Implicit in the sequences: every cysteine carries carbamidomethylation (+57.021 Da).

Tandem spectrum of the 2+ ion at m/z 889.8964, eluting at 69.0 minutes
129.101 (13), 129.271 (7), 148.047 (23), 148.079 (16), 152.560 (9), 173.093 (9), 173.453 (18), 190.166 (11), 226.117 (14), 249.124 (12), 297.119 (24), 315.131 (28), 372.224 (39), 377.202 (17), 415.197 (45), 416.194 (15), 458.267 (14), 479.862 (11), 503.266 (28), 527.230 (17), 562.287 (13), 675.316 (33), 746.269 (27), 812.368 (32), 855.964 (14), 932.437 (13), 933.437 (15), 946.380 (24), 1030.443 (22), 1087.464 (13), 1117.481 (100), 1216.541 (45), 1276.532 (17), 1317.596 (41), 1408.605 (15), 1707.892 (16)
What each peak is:
y(1)-18 129.101
a(2) 173.093
int PQ 226.117
int FT 249.124
b(3)-18 297.119
b(3) 315.131
y(3) 372.224
y(4) 503.266
y(6) 675.316
y(7) 812.368
y(9) 1030.443
b(10)-17 1087.464
y(10) 1117.481
y(11) 1216.541
b(12) 1276.532
y(12) 1317.596
Candidates, best first:
1. EANFTVSSMHGDMPQK, probability 0.99
Modified residues: none
Elemental formula: C74H115N21O26S2
Calculated mass: 1777.7764 Da
Intensity explained: 58%
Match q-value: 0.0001
Source protein: Eukaryotic initiation factor 4A-III (EIF4A3, P38919)
Location: 299-314
Precursor neutral mass: 1777.778 Da
Order not shown by the fragments: E1-N3, S8-M9, G11-D12, P14-K16

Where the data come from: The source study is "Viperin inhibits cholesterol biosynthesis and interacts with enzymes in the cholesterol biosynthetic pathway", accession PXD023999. Organism(s): Homo sapiens. The sample was digested using trypsin. The instrument in this experiment was Orbitrap Fusion; ions were fragmented by HCD.